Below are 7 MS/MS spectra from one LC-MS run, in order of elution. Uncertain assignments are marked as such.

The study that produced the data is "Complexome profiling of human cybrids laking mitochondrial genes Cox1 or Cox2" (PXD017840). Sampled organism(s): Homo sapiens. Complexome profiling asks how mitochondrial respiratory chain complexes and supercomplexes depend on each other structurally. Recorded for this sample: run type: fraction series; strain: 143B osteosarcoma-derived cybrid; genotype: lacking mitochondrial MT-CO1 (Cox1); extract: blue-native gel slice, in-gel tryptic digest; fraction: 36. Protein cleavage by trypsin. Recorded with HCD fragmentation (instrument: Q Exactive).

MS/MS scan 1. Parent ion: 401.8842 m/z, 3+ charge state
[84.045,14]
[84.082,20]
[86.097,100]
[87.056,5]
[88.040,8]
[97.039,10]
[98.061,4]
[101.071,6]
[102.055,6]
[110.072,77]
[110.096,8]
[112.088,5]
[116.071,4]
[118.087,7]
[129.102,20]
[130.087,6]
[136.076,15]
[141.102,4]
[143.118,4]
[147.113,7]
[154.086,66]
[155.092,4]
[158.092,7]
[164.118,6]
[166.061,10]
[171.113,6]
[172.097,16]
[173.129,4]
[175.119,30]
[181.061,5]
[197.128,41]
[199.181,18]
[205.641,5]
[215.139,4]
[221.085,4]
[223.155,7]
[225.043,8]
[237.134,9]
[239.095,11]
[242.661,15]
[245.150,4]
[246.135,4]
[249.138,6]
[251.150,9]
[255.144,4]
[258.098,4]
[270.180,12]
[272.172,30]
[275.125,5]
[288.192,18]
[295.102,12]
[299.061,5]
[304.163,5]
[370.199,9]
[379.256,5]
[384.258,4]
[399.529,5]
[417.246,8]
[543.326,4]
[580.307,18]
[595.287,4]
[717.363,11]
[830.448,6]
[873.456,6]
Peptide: VHHLHYIER
ID confidence: 95%
Share of listed intensity explained: 39%
Order not fixed by the main ion series: V1-H2
What each peak is: imm. E-H2O 84.05, imm. L/I 86.10, imm. E 102.06, imm. H 110.07, imm. R-NH3 112.09, imm. Y 136.08, y1-NH3+ 158.09, y1+ 175.12, b2+ 237.13, y2+ 304.16, y3+ 417.25, y4+ 580.31, y5+ 717.36, y6+ 830.45

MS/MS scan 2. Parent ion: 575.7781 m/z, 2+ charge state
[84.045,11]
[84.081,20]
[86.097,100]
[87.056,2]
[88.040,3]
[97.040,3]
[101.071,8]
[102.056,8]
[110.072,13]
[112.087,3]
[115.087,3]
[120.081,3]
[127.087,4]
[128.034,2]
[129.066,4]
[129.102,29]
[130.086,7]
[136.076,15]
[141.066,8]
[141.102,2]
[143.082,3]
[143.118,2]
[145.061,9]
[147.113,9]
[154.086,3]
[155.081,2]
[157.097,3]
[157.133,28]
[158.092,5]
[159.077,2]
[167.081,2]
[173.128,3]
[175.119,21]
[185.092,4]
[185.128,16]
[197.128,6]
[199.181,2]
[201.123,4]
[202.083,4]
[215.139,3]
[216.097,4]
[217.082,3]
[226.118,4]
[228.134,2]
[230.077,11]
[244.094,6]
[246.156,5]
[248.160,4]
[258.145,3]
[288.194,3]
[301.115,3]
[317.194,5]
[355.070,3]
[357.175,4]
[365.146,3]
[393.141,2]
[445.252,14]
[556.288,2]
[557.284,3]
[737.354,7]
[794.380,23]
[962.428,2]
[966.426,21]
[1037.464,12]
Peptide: IAD[Carbamidomethyl]GYEQAAR
ID confidence: 75%
What each peak is: imm. E-H2O 84.05, imm. L/I 86.10, imm. Q 101.07, imm. E 102.06, imm. R-NH3 112.09, int(AA-CO) 115.09, imm. Y 136.08, int(AA) 143.08, a2+ 157.13, y1-NH3+ 158.09, y1+ 175.12, b2+ 185.13, int(D[Carbamidomethyl]G-CO) 202.08, int(AD[Carbamidomethyl]-CO) 216.10, int(D[Carbamidomethyl]G) 230.08, int(AD[Carbamidomethyl]) 244.09, y2+ 246.16, int(AD[Carbamidomethyl]G) 301.12, y3+ 317.19, b3+ 357.18, int(D[Carbamidomethyl]GY) 393.14, y4+ 445.25, y5-H2O+ 556.29, y6+ 737.35, y7+ 794.38, y8+ 966.43, y9+ 1037.46

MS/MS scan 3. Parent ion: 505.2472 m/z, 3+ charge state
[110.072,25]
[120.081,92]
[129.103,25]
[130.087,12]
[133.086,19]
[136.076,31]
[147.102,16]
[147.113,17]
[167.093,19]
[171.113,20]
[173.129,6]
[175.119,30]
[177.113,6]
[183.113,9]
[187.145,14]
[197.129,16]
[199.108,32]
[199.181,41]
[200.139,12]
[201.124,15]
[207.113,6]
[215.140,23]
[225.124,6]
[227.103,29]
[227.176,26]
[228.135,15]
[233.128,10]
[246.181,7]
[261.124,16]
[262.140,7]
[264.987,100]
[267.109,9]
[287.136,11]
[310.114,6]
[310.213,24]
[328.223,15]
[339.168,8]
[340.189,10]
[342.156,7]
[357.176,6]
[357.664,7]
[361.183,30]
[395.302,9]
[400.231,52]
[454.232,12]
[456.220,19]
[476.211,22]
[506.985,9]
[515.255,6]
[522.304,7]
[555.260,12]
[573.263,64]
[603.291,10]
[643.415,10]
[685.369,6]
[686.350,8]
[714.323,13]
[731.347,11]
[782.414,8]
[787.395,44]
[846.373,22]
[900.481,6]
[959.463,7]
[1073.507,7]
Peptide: TPELNLDQFH[Carbamidomethyl]DK
ID confidence: 70%
What each peak is: imm. H 110.07, imm. F 120.08, y1-H2O+ 129.10, y1-NH3+ 130.09, y1+ 147.11, a2+ 171.11, b2+ 199.11, y2+ 262.14, int(PEL) 340.19, y5-H2O++ 357.18, y5-NH3++ 357.66, int(PELN) 454.23, y3+ 456.22, y4+ 603.29, y5-NH3+ 714.32, y5+ 731.35, y6+ 846.37, y7+ 959.46, y8+ 1073.51

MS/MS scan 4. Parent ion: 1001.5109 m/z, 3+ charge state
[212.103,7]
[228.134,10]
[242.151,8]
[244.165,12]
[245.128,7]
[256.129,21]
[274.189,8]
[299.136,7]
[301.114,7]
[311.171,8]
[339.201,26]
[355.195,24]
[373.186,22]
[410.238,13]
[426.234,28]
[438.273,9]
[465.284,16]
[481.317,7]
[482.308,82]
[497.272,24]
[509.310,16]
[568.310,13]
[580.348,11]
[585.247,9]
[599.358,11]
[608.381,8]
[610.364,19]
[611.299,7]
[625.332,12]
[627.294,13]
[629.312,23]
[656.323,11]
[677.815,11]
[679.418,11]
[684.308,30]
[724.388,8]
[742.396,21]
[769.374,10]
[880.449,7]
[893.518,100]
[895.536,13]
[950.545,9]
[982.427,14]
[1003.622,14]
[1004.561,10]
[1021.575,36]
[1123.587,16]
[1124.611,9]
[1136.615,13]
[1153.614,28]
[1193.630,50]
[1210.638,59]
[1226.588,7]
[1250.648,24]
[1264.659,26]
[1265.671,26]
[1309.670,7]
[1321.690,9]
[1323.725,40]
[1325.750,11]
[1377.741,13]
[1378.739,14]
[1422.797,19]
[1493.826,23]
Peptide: [Carbamidomethyl]-FGGEHVPNSPFQVTALAGDQPSVQPPLR
ID confidence: 15%
Competing matches: FGGEH[Carbamidomethyl]VPNSPFQVTALAGDQPSVQPPLR - 15%; FGGE[Carbamidomethyl]HVPNSPFQVTALAGDQPSVQPPLR - 5%
What each peak is (first sequence): int(LAG) 242.15, int(PNS) 299.14, int(GDQ) 301.11, int(VPN) 311.17, int(PFQ) 373.19, y4-NH3+ 465.28, y4+ 482.31, b5+ 585.25, y5+ 610.36, b12++ 677.82, b6+ 684.31, y8+ 893.52, b9+ 982.43, y9-NH3+ 1004.56, y9+ 1021.58, y10+ 1136.62, y11+ 1193.63, y12+ 1264.66, y12+ M+1 1265.67, y13+ 1377.74, y13+ M+1 1378.74

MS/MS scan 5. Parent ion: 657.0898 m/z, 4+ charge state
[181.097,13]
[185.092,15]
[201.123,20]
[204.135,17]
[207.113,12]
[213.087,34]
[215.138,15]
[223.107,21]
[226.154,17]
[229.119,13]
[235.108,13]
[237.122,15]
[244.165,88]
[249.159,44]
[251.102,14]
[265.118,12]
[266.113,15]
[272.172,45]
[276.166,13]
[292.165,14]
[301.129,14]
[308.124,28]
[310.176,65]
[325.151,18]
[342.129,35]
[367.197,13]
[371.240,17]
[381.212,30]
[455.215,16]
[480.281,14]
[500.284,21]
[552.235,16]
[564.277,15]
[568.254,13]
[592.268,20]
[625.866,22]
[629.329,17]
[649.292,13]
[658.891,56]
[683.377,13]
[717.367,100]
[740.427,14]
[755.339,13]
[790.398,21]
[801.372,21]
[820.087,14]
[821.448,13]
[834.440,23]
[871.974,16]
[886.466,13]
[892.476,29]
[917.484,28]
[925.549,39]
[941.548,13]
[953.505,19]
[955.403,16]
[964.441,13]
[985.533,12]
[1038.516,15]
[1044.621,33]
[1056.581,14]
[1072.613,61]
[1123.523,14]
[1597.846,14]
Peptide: APDELH[Carbamidomethyl]YTYLDTFGRPVIVAYK
ID confidence: 15%
Competing matches: [Carbamidomethyl]-APDELHYTYLDTFGRPVIVAYK - 10%; APDE[Carbamidomethyl]LHYTYLDTFGRPVIVAYK - 5%
What each peak is (first sequence): b3-H2O+ 266.11, y2-H2O+ 292.17, y2+ 310.18, y3+ 381.21, y4+ 480.28, y11++ 625.87, y12++ 683.38, y14++ 821.45, y15++ 871.97, y16++ 953.51

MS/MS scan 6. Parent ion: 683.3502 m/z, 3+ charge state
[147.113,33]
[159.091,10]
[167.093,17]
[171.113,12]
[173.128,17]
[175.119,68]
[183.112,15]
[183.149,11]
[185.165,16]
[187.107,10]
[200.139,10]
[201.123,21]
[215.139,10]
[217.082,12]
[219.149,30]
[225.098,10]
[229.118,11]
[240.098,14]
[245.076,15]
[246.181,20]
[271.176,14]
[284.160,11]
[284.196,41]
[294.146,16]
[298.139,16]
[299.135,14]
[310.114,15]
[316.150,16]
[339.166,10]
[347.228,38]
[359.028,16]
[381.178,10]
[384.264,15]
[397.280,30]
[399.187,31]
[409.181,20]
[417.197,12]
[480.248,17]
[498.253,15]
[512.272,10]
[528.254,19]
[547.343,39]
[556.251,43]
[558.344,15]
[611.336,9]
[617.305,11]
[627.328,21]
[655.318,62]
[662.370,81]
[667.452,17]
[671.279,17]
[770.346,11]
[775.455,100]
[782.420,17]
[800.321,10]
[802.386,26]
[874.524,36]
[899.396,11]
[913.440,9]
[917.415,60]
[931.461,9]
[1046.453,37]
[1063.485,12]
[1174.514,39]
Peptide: FVDH[Carbamidomethyl]VFDEQVIDSLTVK
ID confidence: 30%
Competing matches: [Carbamidomethyl]-FVDHVFDEQVIDSLTVK - 20%; FVD[Carbamidomethyl]HVFDEQVIDSLTVK - 20%
What each peak is (first sequence): y1+ 147.11, int(SL-CO) 173.13, int(SL-H2O) 183.11, int(SL) 201.12, int(LT) 215.14, int(DE-CO) 217.08, a2+ 219.15, int(ID) 229.12, int(DE) 245.08, y2+ 246.18, int(IDS-H2O) 298.14, int(DH[Carbamidomethyl]) 310.11, int(IDS) 316.15, y3+ 347.23, int(VDH[Carbamidomethyl]) 409.18, int(DSLT) 417.20, a4+ 528.25, y5+ 547.34, b4+ 556.25, b5+ 655.32, y6+ 662.37, y7+ 775.46, b6+ 802.39, y8+ 874.52, b7-H2O+ 899.40, b7+ 917.42, b8+ 1046.45, b9+ 1174.51

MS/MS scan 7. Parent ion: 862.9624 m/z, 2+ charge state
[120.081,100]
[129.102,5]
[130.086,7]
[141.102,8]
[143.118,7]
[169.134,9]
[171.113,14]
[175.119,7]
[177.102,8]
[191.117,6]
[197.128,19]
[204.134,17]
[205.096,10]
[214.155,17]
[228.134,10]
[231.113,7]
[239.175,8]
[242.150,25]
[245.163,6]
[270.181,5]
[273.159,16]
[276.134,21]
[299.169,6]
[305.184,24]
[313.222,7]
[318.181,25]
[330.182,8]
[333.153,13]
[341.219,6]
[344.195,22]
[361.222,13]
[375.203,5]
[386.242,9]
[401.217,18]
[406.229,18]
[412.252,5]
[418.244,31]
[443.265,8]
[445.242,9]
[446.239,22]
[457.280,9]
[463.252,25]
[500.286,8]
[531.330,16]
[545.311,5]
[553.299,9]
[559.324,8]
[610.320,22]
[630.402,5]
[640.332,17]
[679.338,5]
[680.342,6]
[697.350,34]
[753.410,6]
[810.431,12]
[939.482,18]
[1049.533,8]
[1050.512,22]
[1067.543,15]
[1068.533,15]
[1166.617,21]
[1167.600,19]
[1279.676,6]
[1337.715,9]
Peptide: unassigned